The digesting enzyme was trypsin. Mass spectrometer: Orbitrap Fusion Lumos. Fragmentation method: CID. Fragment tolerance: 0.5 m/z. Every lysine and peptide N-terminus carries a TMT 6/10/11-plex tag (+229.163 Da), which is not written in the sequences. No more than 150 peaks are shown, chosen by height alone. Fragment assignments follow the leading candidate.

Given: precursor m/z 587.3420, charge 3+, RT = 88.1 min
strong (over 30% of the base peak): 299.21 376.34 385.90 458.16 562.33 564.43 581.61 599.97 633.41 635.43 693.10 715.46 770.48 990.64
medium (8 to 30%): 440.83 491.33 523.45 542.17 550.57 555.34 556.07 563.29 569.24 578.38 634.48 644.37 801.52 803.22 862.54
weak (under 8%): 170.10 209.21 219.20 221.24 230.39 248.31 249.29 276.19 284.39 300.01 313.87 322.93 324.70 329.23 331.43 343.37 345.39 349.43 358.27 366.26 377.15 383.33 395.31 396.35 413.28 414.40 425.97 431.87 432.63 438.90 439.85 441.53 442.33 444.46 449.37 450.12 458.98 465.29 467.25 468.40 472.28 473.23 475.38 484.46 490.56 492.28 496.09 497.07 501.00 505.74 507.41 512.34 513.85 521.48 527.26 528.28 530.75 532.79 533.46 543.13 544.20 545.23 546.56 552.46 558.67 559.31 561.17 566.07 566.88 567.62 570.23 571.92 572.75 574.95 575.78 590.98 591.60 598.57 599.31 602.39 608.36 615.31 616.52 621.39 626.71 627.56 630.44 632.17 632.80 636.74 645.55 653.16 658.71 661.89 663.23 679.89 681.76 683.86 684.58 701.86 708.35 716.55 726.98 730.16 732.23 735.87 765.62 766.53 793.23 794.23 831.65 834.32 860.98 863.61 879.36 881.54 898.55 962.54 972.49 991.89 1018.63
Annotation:
y1 376.34
y2 491.33
y3 562.33
y4 633.41
y5 770.48
y5++ 385.90
y7++ 523.45
b4 644.37
b6 862.54
b7 990.64
b8++ 564.43
b9++ 599.97
b10++ 635.43
b11++ 693.10
y6-H2O++ 440.83
b8-H2O++ 555.34
b5 or y11++ 715.46
prec-H2O+++ 581.61
y1 isotope 377.15
y2 isotope 492.28
y3 isotope 563.29
y4 isotope 634.48
b4 isotope 645.55
b6 isotope 863.61
Candidates:
1. TITVAFQHAADK (very strong)
Cleavages seen: 8 of 11 | Precursor neutral mass: 1759.004 Da | Order not fixed by the main ion series: T1-V4